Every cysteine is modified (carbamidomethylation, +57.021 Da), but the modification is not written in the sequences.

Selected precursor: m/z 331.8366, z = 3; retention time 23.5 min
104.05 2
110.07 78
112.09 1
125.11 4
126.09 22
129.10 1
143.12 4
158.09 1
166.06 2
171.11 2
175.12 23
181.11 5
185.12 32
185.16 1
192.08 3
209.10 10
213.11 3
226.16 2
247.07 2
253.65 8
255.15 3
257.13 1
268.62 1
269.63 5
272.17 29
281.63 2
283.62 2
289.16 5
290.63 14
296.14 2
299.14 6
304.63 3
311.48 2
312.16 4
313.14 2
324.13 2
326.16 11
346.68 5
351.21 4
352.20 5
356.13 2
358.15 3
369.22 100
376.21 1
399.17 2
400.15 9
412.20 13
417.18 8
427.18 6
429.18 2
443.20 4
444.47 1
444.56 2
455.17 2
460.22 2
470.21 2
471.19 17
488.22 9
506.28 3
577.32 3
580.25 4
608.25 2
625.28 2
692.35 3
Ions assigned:
- 175.12: y1 +R
- 272.17: y2 +P
- 369.22: y3 +P
- 185.12: y3^2
- 506.28: y4 +H
- 253.65: y4^2
- 577.32: y5 +A
- 289.16: y5^2
- 692.35: y6 +D
- 346.68: y6^2
- 412.20: y7^2 +M
- 171.11: b1 +(+42.01)-K
- 417.18: b3 +MD
- 488.22: b4 +A
- 625.28: b5 +H
- 313.14: b5^2
- 158.09: y1-17
- 255.15: y2-17
- 351.21: y3-18
- 352.20: y3-17
- 399.17: b3-18
- 400.15: b3-17
- 470.21: b4-18
- 471.19: b4-17
- 608.25: b5-17
- 304.63: b5-17^2
- 143.12: a1
- 460.22: a4
- 326.16: precursor-17^3
- 181.11: internal AH-28
- 209.10: internal AH
- 247.07: internal MD
- 324.13: internal DAH
- 455.17: internal MDAH
- 104.05: imm(M)
- 110.07: imm(H)
- 112.09: imm(R-17)
Peptide matches:
- (+42.01)-KMDAHPPR [99%]
PTMs: acetylation on the N-terminus; Bond coverage: 7 of 7; Protein match: Gelsolin (GSN, P06396); Taxon: Homo sapiens; Precursor neutral mass: 992.488 Da

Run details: Sample from Homo sapiens. Digested with trypsin. The fragmentation method was HCD.